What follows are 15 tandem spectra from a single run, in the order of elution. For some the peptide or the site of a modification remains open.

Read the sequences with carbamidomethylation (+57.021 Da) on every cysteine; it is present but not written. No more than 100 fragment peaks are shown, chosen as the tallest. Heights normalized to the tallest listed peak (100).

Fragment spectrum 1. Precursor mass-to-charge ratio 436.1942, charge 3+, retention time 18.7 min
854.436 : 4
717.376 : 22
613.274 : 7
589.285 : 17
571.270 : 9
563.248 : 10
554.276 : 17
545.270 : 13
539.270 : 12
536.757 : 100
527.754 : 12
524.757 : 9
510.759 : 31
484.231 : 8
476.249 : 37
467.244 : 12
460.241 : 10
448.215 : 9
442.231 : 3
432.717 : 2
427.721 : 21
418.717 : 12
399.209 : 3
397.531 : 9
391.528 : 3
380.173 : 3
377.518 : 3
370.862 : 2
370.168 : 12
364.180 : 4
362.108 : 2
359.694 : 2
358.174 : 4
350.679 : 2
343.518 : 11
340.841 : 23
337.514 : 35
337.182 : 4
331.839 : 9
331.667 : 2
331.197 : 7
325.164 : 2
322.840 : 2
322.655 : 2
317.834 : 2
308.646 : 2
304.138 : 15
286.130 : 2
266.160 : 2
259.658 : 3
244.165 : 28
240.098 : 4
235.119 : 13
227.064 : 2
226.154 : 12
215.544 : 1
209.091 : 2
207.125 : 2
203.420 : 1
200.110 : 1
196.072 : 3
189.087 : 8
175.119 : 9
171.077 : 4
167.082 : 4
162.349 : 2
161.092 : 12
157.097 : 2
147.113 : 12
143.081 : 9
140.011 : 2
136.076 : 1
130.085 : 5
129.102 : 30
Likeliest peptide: TSS(+79.97)PHKEESPK [confident, 98%]
Mass error: +0.4 ppm | Residues whose order the peaks leave open: T1-S2
Identified fragments: 476.249 (y8(2+)); 510.759 (y9-98(2+)); 129.102 (y1-18); 244.165 (y2); 717.376 (y6); 427.721 (y7(2+)); 589.285 (y5); 554.276 (y10-98(2+)); 161.092 (a2); 226.154 (y2-18); 418.717 (y7-18(2+)); 467.244 (y8-18(2+)); 147.113 (y1); 460.241 (y4); 571.270 (y5-18); 189.087 (b2); 331.197 (y3); 130.085 (y1-17); 171.077 (b2-18); 854.436 (y7); 442.231 (y4-18); 350.679 (y6-17(2+)); 317.834 (y8(3+)); 157.097 (y3-18(2+))

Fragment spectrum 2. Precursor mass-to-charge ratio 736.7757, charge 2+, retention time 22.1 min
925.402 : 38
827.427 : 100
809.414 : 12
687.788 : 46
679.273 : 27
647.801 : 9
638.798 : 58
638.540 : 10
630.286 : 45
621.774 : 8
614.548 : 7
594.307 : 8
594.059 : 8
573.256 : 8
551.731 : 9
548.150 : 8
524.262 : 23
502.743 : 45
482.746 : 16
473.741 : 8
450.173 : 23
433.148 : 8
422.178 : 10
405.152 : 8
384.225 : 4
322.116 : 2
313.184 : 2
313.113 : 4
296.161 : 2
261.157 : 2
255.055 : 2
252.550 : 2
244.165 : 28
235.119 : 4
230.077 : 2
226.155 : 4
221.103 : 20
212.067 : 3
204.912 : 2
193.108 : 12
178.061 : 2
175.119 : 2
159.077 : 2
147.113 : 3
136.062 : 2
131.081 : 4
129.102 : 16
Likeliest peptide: NDT(+79.97)HPTTGSAS(+79.97)PK [probable, 90%]; alternatively NDT(+79.97)HPTTGS(+79.97)ASPK [unlikely, 5%]
Mass error: -0.9 ppm | Residues whose order the peaks leave open: N1-D2, T3-H4, P5-S11
Identified fragments (first sequence): 827.427 (y9-98); 687.788 (parent-98(2+)); 925.402 (y9); 244.165 (y2); 450.173 (b4-98); 482.746 (y10-98(2+)); 129.102 (y1-18); 548.150 (b4); 573.256 (y11-98(2+)); 226.155 (y2-18); 235.119 (int HP); 313.113 (b3-98); 131.081 (int TG-28); 384.225 (y4-98); 212.067 (b2-18); 147.113 (y1); 313.184 (y3-98); 230.077 (b2); 159.077 (int TG)

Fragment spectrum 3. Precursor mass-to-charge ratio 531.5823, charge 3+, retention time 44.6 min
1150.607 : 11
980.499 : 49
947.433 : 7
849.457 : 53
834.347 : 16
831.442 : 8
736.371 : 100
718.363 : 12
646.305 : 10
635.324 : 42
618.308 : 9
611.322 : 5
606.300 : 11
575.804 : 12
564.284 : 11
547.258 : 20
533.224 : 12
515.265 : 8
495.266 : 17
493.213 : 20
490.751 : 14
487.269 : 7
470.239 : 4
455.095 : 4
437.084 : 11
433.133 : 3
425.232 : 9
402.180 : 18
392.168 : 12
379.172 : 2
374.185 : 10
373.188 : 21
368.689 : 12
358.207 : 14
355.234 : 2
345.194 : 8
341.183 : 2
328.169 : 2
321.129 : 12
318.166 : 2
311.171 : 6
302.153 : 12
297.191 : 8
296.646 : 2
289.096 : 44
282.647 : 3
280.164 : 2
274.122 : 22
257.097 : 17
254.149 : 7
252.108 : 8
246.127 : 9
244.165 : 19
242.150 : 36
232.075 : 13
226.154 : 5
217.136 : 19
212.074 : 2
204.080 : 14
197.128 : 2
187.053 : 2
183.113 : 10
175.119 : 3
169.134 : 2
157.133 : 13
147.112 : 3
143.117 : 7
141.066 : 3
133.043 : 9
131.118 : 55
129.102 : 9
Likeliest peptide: LCAGIMITAS(+79.97)HNPK [confident, 99%]
Mass error: -0.1 ppm | Residues whose order the peaks leave open: L1-C2, A3-G4, T8-S10
Identified fragments: 736.371 (y7-98); 849.457 (y8-98); 980.499 (y9-98); 289.096 (int CAG); 635.324 (y6-98); 242.150 (int AGI); 274.122 (b2); 373.188 (int AGIM); 244.165 (y2); 402.180 (b4); 495.266 (y4); 834.347 (y7); 204.080 (int CA-28); 358.207 (y3); 490.751 (y9-98(2+)); 232.075 (int CA); 302.153 (int GIM); 575.804 (y11-98(2+)); 368.689 (y7-98(2+)); 564.284 (y5-98); 1150.607 (y11-98); 374.185 (a4); 646.305 (b6); 618.308 (a6); 246.127 (a2); 133.043 (C(cam) immonium); 129.102 (y1-18); 425.232 (y8-98(2+)); 252.108 (int HN); 515.265 (b5); 487.269 (a5); 947.433 (y8); 611.322 (y12-98(2+)); 226.154 (y2-18); 147.112 (y1); 282.647 (y5-98(2+)); 318.166 (y6-98(2+)); 341.183 (y3-17)

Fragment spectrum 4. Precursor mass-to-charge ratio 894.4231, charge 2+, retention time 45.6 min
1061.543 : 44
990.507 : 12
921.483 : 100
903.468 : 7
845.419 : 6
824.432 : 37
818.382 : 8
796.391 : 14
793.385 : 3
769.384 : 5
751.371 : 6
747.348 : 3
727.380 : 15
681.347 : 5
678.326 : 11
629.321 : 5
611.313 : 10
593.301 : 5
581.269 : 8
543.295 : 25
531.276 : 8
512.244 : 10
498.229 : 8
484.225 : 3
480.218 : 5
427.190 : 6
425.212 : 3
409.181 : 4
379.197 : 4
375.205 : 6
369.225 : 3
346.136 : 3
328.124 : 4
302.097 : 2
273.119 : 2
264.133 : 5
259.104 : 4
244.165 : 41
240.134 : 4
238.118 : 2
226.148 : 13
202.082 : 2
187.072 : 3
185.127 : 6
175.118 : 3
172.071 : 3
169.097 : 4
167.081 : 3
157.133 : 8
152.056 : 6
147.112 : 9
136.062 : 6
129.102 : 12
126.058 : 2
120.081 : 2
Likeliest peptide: ALSGGGSVAS(+79.97)PPPSPAMPK [confident, 99%]
Mass error: -0.5 ppm | Residues whose order the peaks leave open: A1-L2, S3-V8, A9-S10, P13-S14, P15-A16
Identified fragments: 921.483 (y9); 1061.543 (y11-98); 244.165 (y2); 824.432 (y8); 543.295 (y5); 727.380 (y7); 129.102 (y1-18); 990.507 (y10-98); 611.313 (b8-18); 512.244 (b7-18); 147.112 (y1); 531.276 (y11-98(2+)); 157.133 (a2); 903.468 (y9-18); 375.205 (y3); 185.127 (b2); 769.384 (b10-98); 629.321 (b8); 681.347 (y15-98(2+)); 379.197 (int PPPS); 169.097 (int PA); 259.104 (int SGGG); 425.212 (b6-18); 484.225 (int PSPAM); 172.071 (int GGG); 202.082 (int SGG)

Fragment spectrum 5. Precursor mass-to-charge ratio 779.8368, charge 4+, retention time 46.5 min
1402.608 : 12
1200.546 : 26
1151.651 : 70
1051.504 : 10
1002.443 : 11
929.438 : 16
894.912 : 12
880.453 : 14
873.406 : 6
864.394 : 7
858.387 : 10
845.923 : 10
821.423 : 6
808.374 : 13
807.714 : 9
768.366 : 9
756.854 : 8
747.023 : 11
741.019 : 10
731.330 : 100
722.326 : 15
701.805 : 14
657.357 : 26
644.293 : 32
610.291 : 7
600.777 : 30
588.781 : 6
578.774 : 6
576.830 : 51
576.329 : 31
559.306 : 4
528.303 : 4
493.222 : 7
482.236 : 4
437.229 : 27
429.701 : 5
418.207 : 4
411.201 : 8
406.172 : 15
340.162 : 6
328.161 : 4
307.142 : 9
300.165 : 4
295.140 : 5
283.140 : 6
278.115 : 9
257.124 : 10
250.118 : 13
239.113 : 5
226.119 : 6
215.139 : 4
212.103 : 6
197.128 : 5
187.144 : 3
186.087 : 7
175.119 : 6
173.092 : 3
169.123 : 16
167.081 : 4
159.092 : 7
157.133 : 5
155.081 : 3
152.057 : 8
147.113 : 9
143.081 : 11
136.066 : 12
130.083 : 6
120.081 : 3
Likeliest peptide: AAGGATAGS(+79.97)RQPS(+79.97)VETLDSPTGSHVEWCK [unlikely, 30%]; alternatively AAGGATAGS(+79.97)RQPSVET(+79.97)LDSPTGSHVEWCK [unlikely, 20%]; alternatively AAGGAT(+79.97)AGSRQPS(+79.97)VETLDSPTGSHVEWCK [unlikely, 15%]; alternatively AAGGAT(+79.97)AGS(+79.97)RQPSVETLDSPTGSHVEWCK [unlikely, 10%]; alternatively something unlisted [unlikely, 25%]
Identified fragments (first sequence): 644.293 (y11(2+)); 600.777 (y10(2+)); 1200.546 (y10); 701.805 (y12(2+)); 1402.608 (y12); 1002.443 (y8); 143.081 (b2); 257.124 (b4); 858.387 (y6); 307.142 (y2); 147.113 (y1); 411.201 (b6-18); 493.222 (y3); 864.394 (y15-18(2+)); 186.087 (int AGG); 159.092 (W immonium); 239.113 (b4-18); 429.701 (y6(2+)); 328.161 (b5); 300.165 (a5); 482.236 (b7-18)

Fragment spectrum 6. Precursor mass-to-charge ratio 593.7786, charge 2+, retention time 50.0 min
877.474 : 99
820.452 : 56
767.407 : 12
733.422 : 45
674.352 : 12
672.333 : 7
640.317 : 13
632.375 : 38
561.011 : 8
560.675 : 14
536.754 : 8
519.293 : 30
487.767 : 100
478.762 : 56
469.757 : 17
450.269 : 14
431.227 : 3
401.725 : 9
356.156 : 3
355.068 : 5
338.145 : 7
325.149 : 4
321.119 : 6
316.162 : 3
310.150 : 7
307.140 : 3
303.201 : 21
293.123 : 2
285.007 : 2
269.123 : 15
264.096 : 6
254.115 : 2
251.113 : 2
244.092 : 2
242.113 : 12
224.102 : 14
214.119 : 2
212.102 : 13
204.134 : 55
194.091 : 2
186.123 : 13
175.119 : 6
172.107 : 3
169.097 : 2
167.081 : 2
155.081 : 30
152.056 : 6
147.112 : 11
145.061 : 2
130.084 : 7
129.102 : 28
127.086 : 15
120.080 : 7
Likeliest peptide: GGPGSTLS(+79.97)FVGK [confident, 98%]
Mass error: -0.4 ppm | Residues whose order the peaks leave open: T6-S8
Identified fragments: 487.767 (y10-98(2+)); 877.474 (y9-98); 820.452 (y8-98); 204.134 (y2); 733.422 (y7-98); 632.375 (y6-98); 519.293 (y5-98); 155.081 (int GP); 129.102 (y1-18); 303.201 (y3); 269.123 (b4); 127.086 (int GP-28); 224.102 (int PGS-18); 450.269 (y4); 212.102 (b3); 186.123 (y2-18); 242.113 (int PGS); 147.112 (y1); 536.754 (y10(2+)); 120.080 (F immonium); 338.145 (b5-18); 130.084 (y1-17); 356.156 (b5); 251.113 (b4-18); 145.061 (int GS); 194.091 (b3-18)

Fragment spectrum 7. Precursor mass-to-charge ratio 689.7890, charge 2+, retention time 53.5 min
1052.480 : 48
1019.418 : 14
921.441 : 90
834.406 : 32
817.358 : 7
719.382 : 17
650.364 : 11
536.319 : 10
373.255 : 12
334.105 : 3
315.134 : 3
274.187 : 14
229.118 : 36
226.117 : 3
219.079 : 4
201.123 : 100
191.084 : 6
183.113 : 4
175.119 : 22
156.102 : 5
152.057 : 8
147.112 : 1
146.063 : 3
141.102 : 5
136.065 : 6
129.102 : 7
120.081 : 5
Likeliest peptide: DIMSDS(+79.97)NYVVR [confident, 99%]
Mass error: -0.1 ppm | Residues whose order the peaks leave open: D1-I2, S4-D5
Identified fragments: 201.123 (a2); 921.441 (y8-98); 1052.480 (y9-98); 229.118 (b2); 834.406 (y7-98); 175.119 (y1); 719.382 (y6-98); 274.187 (y2); 1019.418 (y8); 373.255 (y3); 650.364 (y5); 536.319 (y4); 817.358 (y6); 191.084 (int MS-28); 219.079 (int MS); 334.105 (int MSD)

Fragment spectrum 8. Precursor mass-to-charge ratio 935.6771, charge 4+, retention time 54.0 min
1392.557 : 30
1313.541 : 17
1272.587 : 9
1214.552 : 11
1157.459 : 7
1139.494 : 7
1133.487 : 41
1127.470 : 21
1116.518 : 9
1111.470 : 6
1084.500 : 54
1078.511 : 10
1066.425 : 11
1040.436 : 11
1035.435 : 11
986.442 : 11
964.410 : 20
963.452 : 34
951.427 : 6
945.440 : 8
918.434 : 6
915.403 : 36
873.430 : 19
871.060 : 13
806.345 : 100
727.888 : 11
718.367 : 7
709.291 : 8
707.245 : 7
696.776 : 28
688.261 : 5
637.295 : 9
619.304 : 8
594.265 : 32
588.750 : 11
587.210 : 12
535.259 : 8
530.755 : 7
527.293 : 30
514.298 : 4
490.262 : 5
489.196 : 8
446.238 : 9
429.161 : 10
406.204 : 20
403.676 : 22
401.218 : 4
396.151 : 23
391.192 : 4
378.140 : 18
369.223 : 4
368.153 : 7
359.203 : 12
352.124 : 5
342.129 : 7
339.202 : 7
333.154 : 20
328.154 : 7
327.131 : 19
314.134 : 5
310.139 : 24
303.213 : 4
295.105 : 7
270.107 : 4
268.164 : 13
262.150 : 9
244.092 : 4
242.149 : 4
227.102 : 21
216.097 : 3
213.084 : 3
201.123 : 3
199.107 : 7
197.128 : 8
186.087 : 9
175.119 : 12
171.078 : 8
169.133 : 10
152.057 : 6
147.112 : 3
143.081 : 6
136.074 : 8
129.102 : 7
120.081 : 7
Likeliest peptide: KLT(+79.97)VDTPGAPETLAPVAAPEEDKDS(+79.97)EAEVEVESR [possible, 60%]; alternatively KLTVDT(+79.97)PGAPETLAPVAAPEEDKDS(+79.97)EAEVEVESR [unlikely, 30%]
Identified fragments (first sequence): 1084.500 (y20-98(2+)); 1133.487 (y20(2+)); 915.403 (y16-98(2+)); 963.452 (b9); 268.164 (int APV); 175.119 (y1); 986.442 (y18-98(2+)); 1035.435 (y18(2+)); 1116.518 (y10-98); 1272.587 (b12-18); 262.150 (y2); 637.295 (b5); 619.304 (y5); 945.440 (b9-18); 339.202 (int APVA); 718.367 (y6); 530.755 (b10(2+)); 314.134 (int DTP); 490.262 (y4); 391.192 (y3); 242.149 (int VAA)

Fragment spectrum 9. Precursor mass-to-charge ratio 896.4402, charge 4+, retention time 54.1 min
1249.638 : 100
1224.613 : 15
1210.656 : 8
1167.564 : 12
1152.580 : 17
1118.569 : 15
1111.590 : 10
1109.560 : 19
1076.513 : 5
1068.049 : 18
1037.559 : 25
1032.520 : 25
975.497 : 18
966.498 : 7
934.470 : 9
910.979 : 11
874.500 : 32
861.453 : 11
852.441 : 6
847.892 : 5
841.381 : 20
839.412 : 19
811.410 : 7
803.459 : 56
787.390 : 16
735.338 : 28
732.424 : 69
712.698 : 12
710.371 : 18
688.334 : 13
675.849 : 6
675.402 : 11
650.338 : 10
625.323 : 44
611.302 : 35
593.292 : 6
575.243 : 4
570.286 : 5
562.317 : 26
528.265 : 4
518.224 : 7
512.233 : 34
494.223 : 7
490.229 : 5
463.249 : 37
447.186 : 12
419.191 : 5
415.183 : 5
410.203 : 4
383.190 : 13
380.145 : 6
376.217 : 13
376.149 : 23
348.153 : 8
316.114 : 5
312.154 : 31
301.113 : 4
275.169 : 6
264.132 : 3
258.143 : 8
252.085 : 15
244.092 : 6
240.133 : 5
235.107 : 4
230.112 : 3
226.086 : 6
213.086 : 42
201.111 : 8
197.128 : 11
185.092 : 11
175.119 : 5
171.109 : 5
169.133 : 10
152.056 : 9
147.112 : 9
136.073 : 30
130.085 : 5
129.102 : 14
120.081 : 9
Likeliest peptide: T(+79.97)LDAEVVEKPAKEETVVENATPDYAAGLVSTQK [confident, 99%]
Mass error: -2.0 ppm | Residues whose order the peaks leave open: T1-A20
Identified fragments: 1249.638 (y12); 732.424 (y7); 803.459 (y8); 625.323 (y12(2+)); 213.086 (int PD); 463.249 (y4); 611.302 (b6-98); 512.233 (b5-98); 874.500 (y9); 312.154 (b3-98); 136.073 (Y immonium); 562.317 (y5); 1032.520 (b19-98(2+)); 1037.559 (y10); 376.149 (int PDY); 839.412 (b8-98); 975.497 (b18-98(2+)); 1068.049 (b20-98(2+)); 710.371 (b7-98); 1152.580 (y11); 1224.613 (b23-98(2+)); 1118.569 (b21-98(2+)); 129.102 (y1-18); 383.190 (b4-98); 376.217 (y3); 447.186 (int PDYA); 1167.564 (b21(2+)); 197.128 (b2-98); 185.092 (int PD-28); 861.453 (b16-98(2+)); 910.979 (b17-98(2+)); 675.402 (y6); 147.112 (y1); 258.143 (y2-17); 518.224 (int PDYAA); 275.169 (y2); 675.849 (y13(2+)); 244.092 (int EN); 316.114 (int DAE); 130.085 (y1-17); 415.183 (int DAEV); 235.107 (int YA); 575.243 (int PDYAAG); 230.112 (int TQ)

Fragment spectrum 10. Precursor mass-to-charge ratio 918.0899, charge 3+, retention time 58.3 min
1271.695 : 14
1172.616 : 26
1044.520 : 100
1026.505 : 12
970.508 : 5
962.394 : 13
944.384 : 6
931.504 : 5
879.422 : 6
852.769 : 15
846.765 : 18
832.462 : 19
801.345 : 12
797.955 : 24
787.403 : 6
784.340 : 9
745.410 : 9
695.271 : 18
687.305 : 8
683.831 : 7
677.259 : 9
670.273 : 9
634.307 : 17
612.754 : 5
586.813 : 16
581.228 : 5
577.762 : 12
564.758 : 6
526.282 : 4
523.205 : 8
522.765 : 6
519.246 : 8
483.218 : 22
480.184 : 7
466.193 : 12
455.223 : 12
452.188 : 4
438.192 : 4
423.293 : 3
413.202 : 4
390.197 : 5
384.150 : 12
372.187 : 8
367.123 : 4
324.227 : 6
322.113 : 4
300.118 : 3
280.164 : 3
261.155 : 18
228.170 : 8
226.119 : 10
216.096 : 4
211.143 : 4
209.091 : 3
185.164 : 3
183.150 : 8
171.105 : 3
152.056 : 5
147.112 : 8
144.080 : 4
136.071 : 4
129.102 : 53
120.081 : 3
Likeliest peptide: TGS(+79.97)DHTNPTS(+79.97)PLLVKPSDLLEENK [possible, 45%]; alternatively T(+79.97)GSDHTNPTS(+79.97)PLLVKPSDLLEENK [possible, 40%]; alternatively TGSDHT(+79.97)NPTS(+79.97)PLLVKPSDLLEENK [unlikely, 10%]
Identified fragments (first sequence): 1044.520 (y9); 129.102 (y1-18); 1172.616 (y10); 797.955 (y14(2+)); 832.462 (y15-98(2+)); 695.271 (b7-98); 261.155 (y2); 586.813 (y10(2+)); 1271.695 (y11); 1026.505 (y9-18); 745.410 (y6); 228.170 (int VK); 147.112 (y1); 183.150 (int PL-28); 519.246 (y4); 372.187 (y3-18); 480.184 (b5-98); 522.765 (y9(2+)); 324.227 (int PLL); 390.197 (y3); 931.504 (y17-98(2+)); 581.228 (b6-98); 211.143 (int PL); 413.202 (int PSDL); 216.096 (int TN); 300.118 (int PSD)

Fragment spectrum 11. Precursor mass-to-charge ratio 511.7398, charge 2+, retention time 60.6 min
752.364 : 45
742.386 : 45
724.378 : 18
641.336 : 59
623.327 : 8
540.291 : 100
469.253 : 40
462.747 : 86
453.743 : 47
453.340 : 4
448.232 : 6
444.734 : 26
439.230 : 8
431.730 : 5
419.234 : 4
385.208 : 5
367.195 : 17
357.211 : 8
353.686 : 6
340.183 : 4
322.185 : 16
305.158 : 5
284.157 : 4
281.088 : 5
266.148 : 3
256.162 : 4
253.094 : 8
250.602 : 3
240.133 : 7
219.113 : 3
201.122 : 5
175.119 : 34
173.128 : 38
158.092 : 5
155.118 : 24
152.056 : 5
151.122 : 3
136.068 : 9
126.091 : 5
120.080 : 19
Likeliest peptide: S(+79.97)LTTAFFR [confident, 98%]
Mass error: +1.6 ppm | Residues whose order the peaks leave open: S1-L2
Identified fragments: 540.291 (y4); 462.747 (parent-98(2+)); 641.336 (y5); 742.386 (y6); 469.253 (y3); 175.119 (y1); 120.080 (F immonium); 724.378 (y6-18); 322.185 (y2); 623.327 (y5-18); 253.094 (a2); 305.158 (y2-17); 385.208 (b4-98); 158.092 (y1-17); 281.088 (b2); 419.234 (y7-18(2+)); 284.157 (b3-98); 219.113 (int AF)

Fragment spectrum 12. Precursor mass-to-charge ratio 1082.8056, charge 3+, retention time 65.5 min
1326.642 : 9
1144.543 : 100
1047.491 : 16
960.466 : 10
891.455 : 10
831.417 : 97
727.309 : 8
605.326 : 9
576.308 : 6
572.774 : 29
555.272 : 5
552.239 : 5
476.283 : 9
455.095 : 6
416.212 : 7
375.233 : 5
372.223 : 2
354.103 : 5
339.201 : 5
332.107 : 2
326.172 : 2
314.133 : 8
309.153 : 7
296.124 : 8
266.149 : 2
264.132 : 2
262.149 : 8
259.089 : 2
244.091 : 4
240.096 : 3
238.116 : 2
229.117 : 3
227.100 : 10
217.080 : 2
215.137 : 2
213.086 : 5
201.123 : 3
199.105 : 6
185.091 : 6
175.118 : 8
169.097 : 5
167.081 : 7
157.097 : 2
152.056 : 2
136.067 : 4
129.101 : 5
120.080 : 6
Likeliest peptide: ATT(+79.97)PQLTDVSEDLDQQS(+79.97)LPSEPEETLSR [possible, 55%]; alternatively AT(+79.97)TPQLTDVSEDLDQQS(+79.97)LPSEPEETLSR [unlikely, 20%]; alternatively something unlisted [unlikely, 25%]
Identified fragments (first sequence): 1144.543 (y10); 831.417 (y7); 572.774 (y10(2+)); 1047.491 (y9); 960.466 (y8); 227.100 (int EP); 605.326 (y5); 1326.642 (y12-98); 476.283 (y4); 296.124 (int PSE-18); 175.118 (y1); 314.133 (int PSE); 262.149 (y2); 416.212 (y7(2+)); 167.081 (int PS-18); 185.091 (int PS); 199.105 (int EP-28); 339.201 (int PQL); 354.103 (b3); 555.272 (int PQLTD); 375.233 (y3); 244.091 (int DQ); 229.117 (int DL); 201.123 (int LS); 157.097 (int PS-28); 217.080 (int TD); 215.137 (int LT); 332.107 (int SED); 259.089 (int EE)

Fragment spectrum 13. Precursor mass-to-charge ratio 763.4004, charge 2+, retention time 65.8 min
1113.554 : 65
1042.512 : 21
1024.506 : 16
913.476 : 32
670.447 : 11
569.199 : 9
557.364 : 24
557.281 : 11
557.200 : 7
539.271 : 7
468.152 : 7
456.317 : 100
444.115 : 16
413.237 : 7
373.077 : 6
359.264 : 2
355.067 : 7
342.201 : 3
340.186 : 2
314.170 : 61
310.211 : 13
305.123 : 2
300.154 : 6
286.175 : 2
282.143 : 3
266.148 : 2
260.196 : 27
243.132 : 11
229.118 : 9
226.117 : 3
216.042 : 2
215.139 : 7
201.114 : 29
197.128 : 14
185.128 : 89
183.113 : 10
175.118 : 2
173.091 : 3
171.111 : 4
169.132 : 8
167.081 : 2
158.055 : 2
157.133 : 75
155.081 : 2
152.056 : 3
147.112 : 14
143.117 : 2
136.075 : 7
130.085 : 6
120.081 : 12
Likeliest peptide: ALEVAEY(+79.97)LTPVLK [confident, 99%]
Mass error: +1.4 ppm | Residues whose order the peaks leave open: A1-L2
Identified fragments: 456.317 (y4); 185.128 (b2); 157.133 (a2); 1113.554 (y9); 314.170 (b3); 913.476 (y7); 260.196 (y2); 557.364 (y5); 1042.512 (y8); 444.115 (int AEY(+79.97)); 1024.506 (y8-18); 197.128 (int PV); 147.112 (y1); 310.211 (int PVL); 243.132 (int LE); 670.447 (y6); 557.281 (y9(2+)); 229.118 (int EV); 169.132 (int PV-28); 557.200 (int AEY(+79.97)L); 413.237 (b4); 355.067 (int EY(+79.97)-18); 215.139 (int LT); 136.075 (Y immonium); 130.085 (y1-17); 373.077 (int EY(+79.97)); 300.154 (int EVA); 171.111 (int VA); 342.201 (int LEV); 282.143 (int EVA-18); 143.117 (int VA-28); 359.264 (y3); 286.175 (a3); 216.042 (Y(ph) immonium)

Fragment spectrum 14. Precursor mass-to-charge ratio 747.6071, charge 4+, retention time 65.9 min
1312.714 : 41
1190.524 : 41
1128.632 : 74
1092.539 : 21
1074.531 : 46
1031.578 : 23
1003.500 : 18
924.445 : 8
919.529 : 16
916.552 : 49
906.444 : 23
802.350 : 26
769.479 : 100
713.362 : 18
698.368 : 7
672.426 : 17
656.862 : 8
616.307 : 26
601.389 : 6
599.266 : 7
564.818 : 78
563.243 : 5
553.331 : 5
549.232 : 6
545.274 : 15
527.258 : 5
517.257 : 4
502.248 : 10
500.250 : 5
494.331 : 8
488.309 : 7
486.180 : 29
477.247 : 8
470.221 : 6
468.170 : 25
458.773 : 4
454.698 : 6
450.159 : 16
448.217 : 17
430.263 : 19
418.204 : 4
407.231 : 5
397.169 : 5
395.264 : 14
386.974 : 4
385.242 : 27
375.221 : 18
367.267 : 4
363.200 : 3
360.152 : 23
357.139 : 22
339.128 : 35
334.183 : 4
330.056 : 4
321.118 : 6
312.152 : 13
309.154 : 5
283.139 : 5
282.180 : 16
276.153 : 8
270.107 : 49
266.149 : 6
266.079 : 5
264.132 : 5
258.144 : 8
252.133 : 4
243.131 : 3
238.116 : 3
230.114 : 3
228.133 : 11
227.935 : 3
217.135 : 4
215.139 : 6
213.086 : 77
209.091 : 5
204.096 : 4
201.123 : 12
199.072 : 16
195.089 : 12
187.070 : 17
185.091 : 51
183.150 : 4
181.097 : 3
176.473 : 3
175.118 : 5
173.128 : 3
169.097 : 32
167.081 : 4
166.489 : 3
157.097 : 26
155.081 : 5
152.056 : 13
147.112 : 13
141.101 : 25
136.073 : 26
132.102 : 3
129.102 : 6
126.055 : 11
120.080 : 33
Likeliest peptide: APPPPSS(+79.97)PPPGGAPDGSEPSPDFPALLVEK [likely, 80%]; alternatively APPPPS(+79.97)SPPPGGAPDGSEPSPDFPALLVEK [unlikely, 20%]
Identified fragments (first sequence): 769.479 (y7); 564.818 (y10(2+)); 213.086 (int PD); 1128.632 (y10); 185.091 (int PS); 270.107 (int PDG); 916.552 (y8); 1190.524 (b13); 1312.714 (y12); 120.080 (F immonium); 169.097 (b2); 486.180 (int PDGSE); 385.242 (y7(2+)); 157.097 (int PS-28); 616.307 (b7-98); 141.101 (a2); 1031.578 (y9); 360.152 (int PDF); 357.139 (int PDGS); 1092.539 (b13-98); 375.221 (y3); 713.362 (b8-98); 672.426 (y6); 282.180 (int PAL); 395.264 (int PALL); 147.112 (y1); 494.331 (int PALLV); 477.247 (int PPPGGA); 258.144 (y2-18); 276.153 (y2); 656.862 (y12(2+)); 488.309 (y4); 129.102 (y1-18); 266.149 (b3); 601.389 (y5); 283.139 (int PGGA); 155.081 (int PG); 397.169 (int PSPD); 309.154 (int PPGG); 252.133 (int PPG); 167.081 (int PS-18); 458.773 (y8(2+)); 363.200 (b4)

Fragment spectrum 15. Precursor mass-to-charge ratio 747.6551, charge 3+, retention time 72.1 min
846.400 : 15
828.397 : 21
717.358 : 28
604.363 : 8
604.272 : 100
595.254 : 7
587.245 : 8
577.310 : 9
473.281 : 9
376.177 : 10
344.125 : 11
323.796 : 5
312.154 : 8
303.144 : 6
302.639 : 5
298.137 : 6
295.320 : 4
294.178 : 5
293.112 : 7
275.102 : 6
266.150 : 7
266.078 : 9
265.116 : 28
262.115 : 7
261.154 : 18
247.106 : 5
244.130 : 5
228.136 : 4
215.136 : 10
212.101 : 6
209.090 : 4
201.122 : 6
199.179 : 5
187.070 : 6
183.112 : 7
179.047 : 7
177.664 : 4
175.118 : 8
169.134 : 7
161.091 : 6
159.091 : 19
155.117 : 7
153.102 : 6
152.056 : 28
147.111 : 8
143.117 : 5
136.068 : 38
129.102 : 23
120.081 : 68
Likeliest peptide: EYFGGFGEVES(+79.97)IELPMDNK [probable, 90%]
Mass error: +2.2 ppm | Residues whose order the peaks leave open: E1-Y2, F3-I12, P15-M16
Identified fragments: 604.272 (y5); 120.081 (F immonium); 265.116 (a2); 717.358 (y6); 129.102 (y1-18); 828.397 (y7-18); 261.154 (y2); 846.400 (y7); 344.125 (int PMD); 376.177 (y3); 147.111 (y1); 587.245 (y5-17); 293.112 (b2); 262.115 (int FGG); 275.102 (b2-18); 187.070 (int GE); 244.130 (y2-17); 302.639 (y5(2+))

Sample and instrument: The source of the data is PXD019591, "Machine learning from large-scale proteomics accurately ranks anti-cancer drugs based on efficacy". Sample species: Homo sapiens. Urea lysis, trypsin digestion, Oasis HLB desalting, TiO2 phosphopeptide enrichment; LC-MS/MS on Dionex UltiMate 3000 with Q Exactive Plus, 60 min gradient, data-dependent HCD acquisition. Recorded for this sample: material: cancer cell line. The digesting enzyme was trypsin. Which instrument? Q Exactive Plus.